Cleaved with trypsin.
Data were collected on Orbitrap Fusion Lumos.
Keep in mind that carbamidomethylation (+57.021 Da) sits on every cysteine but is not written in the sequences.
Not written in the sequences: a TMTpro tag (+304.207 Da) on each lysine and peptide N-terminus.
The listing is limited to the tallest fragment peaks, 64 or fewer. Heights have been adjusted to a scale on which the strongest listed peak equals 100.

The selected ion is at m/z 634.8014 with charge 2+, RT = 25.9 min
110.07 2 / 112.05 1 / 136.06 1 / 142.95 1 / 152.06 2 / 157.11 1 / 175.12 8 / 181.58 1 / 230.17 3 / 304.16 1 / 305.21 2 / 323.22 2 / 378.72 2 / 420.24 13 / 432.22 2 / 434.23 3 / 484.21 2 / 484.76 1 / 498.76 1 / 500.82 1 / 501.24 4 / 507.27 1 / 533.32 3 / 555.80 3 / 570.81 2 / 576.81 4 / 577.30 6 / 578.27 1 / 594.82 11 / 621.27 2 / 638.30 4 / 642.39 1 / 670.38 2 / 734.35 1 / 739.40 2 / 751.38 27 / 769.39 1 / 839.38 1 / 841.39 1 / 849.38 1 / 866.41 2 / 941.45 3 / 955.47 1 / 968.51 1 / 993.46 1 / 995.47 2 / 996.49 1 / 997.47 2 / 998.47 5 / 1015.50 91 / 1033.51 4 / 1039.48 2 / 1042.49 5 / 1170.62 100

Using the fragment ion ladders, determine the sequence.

A precursor at m/z 634.8014 with charge 2+ means a neutral mass of 1267.588 Da.

y fragments, read from the C-terminus, starting with one water and one proton (19.018):
y1 175.12: +156.10 = R
y2 304.16: +129.04 = E
y3 432.22: +128.06 = Q
Interval from the last y ion to the full peptide (MH+): 836.38 = a gap, left open

From a start of one proton (1.007), the b ions read from the N-terminal end:
b1 420.24: +419.23 = D with the terminal +304.21
b2 533.32: +113.08 = L/I
b3 670.38: +137.06 = H

b 670.38 plus y 432.22 differs from the neutral mass plus two protons by 167.00 = S(+79.97)

Answer: the peptide is DLHS[+79.9663]QER, with calculated mass 1267.588 Da. The mass differences alone cannot distinguish L from I.

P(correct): 99%
Interpreted peaks: {"751.38": "y6-H3PO4", "420.24": "b1", "175.12": "y1", "501.24": "y4-H3PO4", "638.30": "y5-H3PO4", "434.23": "b5-H3PO4^2", "533.32": "b2", "432.22": "y3", "670.38": "b3", "739.40": "b4-H3PO4", "110.07": "imm H", "305.21": "tag ion", "304.16": "y2", "498.76": "b6-H3PO4^2", "157.11": "y1-H2O", "642.39": "a3"}